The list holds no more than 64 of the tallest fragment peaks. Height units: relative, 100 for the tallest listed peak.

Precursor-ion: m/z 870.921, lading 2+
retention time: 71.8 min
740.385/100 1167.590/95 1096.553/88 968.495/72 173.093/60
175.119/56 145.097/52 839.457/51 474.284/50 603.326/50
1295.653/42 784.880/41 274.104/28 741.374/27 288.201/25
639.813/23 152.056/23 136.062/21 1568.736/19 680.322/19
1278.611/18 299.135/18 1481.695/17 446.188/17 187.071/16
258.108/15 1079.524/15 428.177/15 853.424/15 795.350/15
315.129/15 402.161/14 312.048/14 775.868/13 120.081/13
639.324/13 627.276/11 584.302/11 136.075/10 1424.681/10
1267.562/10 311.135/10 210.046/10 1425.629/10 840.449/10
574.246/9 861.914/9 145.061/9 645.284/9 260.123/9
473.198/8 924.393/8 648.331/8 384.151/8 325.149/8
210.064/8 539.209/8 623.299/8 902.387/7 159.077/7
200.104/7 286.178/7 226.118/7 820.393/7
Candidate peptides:
  TASGEQAQEVHEWIR, probability 99%
Modified residues: none | Monoisotopic mass: 1739.8227 Da | Intensity explained: 83% | Measured neutral mass: 1739.827 Da | Stretches of unproven order: none
Marked peaks:
- y5, 740.385
- y9, 1167.590
- y8, 1096.553
- y7, 968.495
- b2, 173.093
- y1, 175.119
- a2, 145.097
- y6, 839.457
- y3, 474.284
- y4, 603.326
- y10, 1295.653
- y13++, 784.880
- int SGE, 274.104
- y12++, 741.374
- y2, 288.201
- y10-NH3++, 639.813
- y13, 1568.736
- y10-NH3, 1278.611
- b4-H2O, 299.135
- y12, 1481.695
- b5, 446.188
- int GE, 187.071
- int EQ, 258.108
- y8-NH3, 1079.524
- b5-H2O, 428.177
- int GEQ, 315.129
- int SGEQ, 402.161
- y13-H2O++, 775.868
- y10-H2O++, 639.324
- b7-H2O, 627.276
- y9++, 584.302
- y11, 1424.681
- b12, 1267.562
- b6, 574.246
- precursor-H2O++, 861.914
- int SG, 145.061
- b7, 645.284
- b3, 260.123
- y10++, 648.331
- b9, 902.387
- int AS, 159.077
- int QA, 200.104
- y14++, 820.393

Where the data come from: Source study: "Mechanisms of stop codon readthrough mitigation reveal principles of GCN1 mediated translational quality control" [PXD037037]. The study covers Caenorhabditis elegans and Homo sapiens. Protein cleavage by trypsin. Fragmentation: HCD; instrument: Q Exactive HF.